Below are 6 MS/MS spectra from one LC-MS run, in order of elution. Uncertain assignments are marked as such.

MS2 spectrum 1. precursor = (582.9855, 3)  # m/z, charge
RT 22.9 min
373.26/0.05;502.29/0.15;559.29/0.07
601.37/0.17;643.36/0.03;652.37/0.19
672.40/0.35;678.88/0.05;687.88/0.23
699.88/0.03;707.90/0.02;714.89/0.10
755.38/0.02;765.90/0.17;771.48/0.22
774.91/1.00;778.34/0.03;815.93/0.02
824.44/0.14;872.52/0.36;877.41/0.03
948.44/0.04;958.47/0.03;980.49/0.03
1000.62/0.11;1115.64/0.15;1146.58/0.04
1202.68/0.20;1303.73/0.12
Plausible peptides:
1) VVC[Propionamide]ATSDKTVAVEVVR (highly likely, 90%)
Interpreted peaks: y(4) at 502.29, y(5) at 601.37, y(12)-H2O^2 at 643.36, y(12)^2 at 652.37, y(6) at 672.40, y(13)-H2O^2 at 678.88, y(13)^2 at 687.88, y(14)-H2O^2 at 765.90, y(7) at 771.48, y(14)^2 at 774.91, y(15)-NH3^2 at 815.93, y(15)^2 at 824.44, y(8) at 872.52, b(9)-H2O at 958.47, y(9) at 1000.62, y(10) at 1115.64, b(11) at 1146.58, y(11) at 1202.68, y(12) at 1303.73

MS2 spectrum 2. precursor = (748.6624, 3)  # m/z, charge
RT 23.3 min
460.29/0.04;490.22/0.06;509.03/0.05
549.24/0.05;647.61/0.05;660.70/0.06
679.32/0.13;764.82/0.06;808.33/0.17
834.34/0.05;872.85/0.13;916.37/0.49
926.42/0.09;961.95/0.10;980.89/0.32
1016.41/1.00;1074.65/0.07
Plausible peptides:
1) VLAESESSAFEDQC[Carbamidomethyl]GR[Methyl]C[Carbamidomethyl]ER (less likely, 25%)
2) VLAESESSAFEDQC[Carbamidomethyl]GRC[Carbamidomethyl]E[Methyl]R (less likely, 10%)
Too few site-determining ions to place the modification firmly.
Interpreted peaks, taking the likeliest candidate: y(12)^2 at 764.82, y(13)^2 at 808.33, y(6)-NH3 at 834.34, y(14)^2 at 872.85, y(15)^2 at 916.37, y(16)^2 at 980.89, y(17)^2 at 1016.41

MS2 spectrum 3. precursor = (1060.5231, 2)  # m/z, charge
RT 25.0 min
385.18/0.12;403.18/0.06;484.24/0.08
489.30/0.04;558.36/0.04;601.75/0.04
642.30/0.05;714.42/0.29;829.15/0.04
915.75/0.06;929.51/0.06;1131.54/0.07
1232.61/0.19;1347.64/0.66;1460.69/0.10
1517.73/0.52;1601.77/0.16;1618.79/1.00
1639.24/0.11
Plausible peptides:
1) TAETVTGIDTSDNTPQQTIK (highly likely, 90%)
Interpreted peaks: b(4)-H2O at 385.18, b(4) at 403.18, b(5)-H2O at 484.24, y(4) at 489.30, b(7)-H2O at 642.30, y(6) at 714.42, y(8) at 929.51, y(11) at 1232.61, y(12) at 1347.64, y(13) at 1460.69, y(14) at 1517.73, y(15)-NH3 at 1601.77, y(15) at 1618.79

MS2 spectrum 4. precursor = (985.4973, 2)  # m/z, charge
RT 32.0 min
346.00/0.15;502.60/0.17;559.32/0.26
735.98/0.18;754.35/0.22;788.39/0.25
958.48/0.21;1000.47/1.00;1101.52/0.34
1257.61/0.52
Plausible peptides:
1) AIVNSDLGVTPN[Deamidated]NDGDVIR (highly likely, 85%)
Interpreted peaks: y(5) at 559.32, y(7) at 788.39, y(9) at 1000.47, y(10) at 1101.52, y(12) at 1257.61

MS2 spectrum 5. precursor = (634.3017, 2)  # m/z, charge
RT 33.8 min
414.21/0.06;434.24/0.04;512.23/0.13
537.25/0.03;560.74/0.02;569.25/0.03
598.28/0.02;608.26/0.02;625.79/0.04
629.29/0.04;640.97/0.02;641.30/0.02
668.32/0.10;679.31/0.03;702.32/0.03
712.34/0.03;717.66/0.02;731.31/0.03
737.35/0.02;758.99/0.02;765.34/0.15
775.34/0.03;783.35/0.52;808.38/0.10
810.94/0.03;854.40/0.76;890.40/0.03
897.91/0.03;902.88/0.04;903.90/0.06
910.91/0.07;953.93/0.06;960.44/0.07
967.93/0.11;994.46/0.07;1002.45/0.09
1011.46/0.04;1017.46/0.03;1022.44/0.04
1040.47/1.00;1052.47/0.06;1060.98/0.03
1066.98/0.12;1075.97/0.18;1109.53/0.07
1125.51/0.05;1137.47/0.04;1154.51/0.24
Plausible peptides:
1) LNWAS[Formyl]FSTGEK (more likely than not, 80%)
2) INWAS[Formyl]FSTGEK (less likely, 5%)
I/L variants: identical fragment masses.
Interpreted peaks, taking the likeliest candidate: b(3) at 414.21, y(9)-NH3^2 at 512.23, y(10)-NH3^2 at 569.25, parent-NH3^2 at 625.79, y(6) at 668.32, y(7)-H2O at 765.34, y(7) at 783.35, y(8) at 854.40, y(9) at 1040.47, y(10)-NH3 at 1137.47, y(10) at 1154.51

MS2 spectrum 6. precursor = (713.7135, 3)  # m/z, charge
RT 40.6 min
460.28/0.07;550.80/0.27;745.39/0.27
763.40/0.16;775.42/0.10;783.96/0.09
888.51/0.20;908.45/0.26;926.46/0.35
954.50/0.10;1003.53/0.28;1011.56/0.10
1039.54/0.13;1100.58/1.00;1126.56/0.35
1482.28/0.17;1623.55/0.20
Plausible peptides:
1) [Carbamidomethyl]-KFETLSYLPDLTDVELAK (less likely, 25%)
2) K[Carbamidomethyl]FETLSYLPDLTDVELAK (less likely, 10%)
Too few site-determining ions to place the modification firmly.
Interpreted peaks, taking the likeliest candidate: y(4) at 460.28, y(10)^2 at 550.80, b(6)-H2O at 745.39, b(6) at 763.40, y(7) at 775.42, y(8) at 888.51, b(7)-H2O at 908.45, b(7) at 926.46, y(9) at 1003.53, b(8) at 1039.54, y(10) at 1100.58

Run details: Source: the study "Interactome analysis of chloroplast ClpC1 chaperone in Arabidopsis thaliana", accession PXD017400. The sample comes from Arabidopsis thaliana. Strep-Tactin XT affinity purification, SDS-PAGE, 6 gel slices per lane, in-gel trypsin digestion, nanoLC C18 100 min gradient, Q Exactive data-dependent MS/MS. Experimental condition: material: rosette leaf, StrepTactin affinity eluate. Proteins were digested with trypsin. These spectra were measured on Q Exactive.